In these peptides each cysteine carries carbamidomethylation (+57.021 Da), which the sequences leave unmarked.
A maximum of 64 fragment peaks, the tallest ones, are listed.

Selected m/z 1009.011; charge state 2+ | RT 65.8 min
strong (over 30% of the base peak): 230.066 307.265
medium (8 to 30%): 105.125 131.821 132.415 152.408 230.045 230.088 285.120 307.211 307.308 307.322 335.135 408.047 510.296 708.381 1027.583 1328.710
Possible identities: {"GSSASADIETAAYAVLTYVK": "60%"}
Peak annotations:
y4+ 510.30
y9+ 1027.58
y12+ 1328.71
b4-H2O+ 285.12

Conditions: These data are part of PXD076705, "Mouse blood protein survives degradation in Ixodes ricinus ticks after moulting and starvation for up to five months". Biological source: Ixodes ricinus. Sample details: material: whole tick protein extract (pooled ticks). Protease for the digest: trypsin. Instrument and fragmentation method: Q Exactive HF, HCD.